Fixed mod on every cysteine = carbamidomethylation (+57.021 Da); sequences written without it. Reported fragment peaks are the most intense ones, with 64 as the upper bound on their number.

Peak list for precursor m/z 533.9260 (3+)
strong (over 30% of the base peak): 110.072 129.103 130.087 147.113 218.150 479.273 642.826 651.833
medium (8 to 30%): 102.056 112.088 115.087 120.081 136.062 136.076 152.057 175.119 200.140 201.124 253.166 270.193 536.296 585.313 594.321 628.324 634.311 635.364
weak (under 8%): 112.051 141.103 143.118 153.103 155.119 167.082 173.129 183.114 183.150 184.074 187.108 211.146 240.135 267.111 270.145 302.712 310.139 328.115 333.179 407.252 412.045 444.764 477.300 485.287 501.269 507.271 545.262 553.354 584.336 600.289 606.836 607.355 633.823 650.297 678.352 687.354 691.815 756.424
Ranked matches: {"LRHEVPRS[+79.9663]PDDAK": "secure"}
Modifications: phosphorylation on S8
Elemental formula: C64H107N22O24P
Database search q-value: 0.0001
From protein: IDC1 protein (ham-5, V5IN79)
Taxon: Neurospora crassa
Measured neutral mass: 1598.756 Da
Order not fixed by the main ion series: L1-R2, P6-R7, P9-D10
Peak annotations: 102.056 is immonium E; 110.072 is immonium H; 112.088 is immonium R-NH3; 129.103 is y1-H2O; 130.087 is y1-NH3; 147.113 is y1; 200.140 is y2-H2O; 201.124 is y2-NH3; 218.150 is y2; 253.166 is b2-NH3; 267.111 is internal-HE; 270.193 is b2; 328.115 is internal-PDD; 333.179 is y3; 407.252 is b3; 444.764 is b7++; 479.273 is b8-H3PO4++; 501.269 is precursor-H3PO4+++; 536.296 is b4; 545.262 is y5; 585.313 is b10-H3PO4++; 635.364 is b5; 642.826 is b11-H3PO4++; 678.352 is b12-H3PO4++; 691.815 is b11++

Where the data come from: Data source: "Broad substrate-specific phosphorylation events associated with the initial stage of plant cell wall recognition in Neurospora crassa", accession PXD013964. Sample origin: Neurospora crassa. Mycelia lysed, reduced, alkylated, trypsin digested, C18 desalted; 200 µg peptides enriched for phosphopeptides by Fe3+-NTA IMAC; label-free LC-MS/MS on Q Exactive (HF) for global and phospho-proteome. The sample: strain: FGSC 2489; genotype: wild type; medium: Vogel's salts, pre-grown on 2% sucrose; treatment: D-galacturonic acid + L-rhamnose; dose: 1 mM each; time: 2 minute; extract: IMAC phosphopeptide enrichment. Protease: trypsin.